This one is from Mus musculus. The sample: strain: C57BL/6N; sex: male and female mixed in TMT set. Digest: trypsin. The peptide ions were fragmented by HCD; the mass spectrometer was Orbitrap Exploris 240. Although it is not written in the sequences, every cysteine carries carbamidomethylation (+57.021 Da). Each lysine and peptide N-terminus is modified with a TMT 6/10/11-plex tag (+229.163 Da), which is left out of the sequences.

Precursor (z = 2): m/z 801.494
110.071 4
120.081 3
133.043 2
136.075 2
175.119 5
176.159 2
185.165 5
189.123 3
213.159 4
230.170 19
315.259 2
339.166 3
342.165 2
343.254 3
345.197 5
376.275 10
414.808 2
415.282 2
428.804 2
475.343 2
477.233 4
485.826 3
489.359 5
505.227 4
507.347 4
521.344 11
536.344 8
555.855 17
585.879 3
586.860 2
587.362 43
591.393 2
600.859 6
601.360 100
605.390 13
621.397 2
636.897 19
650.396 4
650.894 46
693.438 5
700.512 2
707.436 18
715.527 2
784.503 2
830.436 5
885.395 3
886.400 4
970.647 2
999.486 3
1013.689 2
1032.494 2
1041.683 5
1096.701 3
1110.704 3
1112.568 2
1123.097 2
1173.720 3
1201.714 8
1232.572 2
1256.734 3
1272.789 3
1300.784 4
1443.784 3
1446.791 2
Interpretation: IKGVGGACVLVA
Assignment confidence: 99%
Modifications: only the fixed ones | Elemental formula: C66[13C]8H130N16[15N]2O18S | Calculated monoisotopic mass: 1600.9740 Da | Intensity explained: 52% | Bond coverage: 7 of 11 | Taxon: Mus musculus
Annotated peaks:
y2 189.123
b1 343.254
b2 700.512
b6 970.647
b6²⁺ 485.826
b7 1041.683
b7²⁺ 521.344
b8 1201.714
b8²⁺ 601.360
b9 1300.784
b9²⁺ 650.894
b10²⁺ 707.436
a1 315.259
a7 1013.689
a8 1173.720
a9 1272.789
int VL-CO 185.165
int VL 213.159
Imm-C(cam) 133.043
cleaved tag 230.170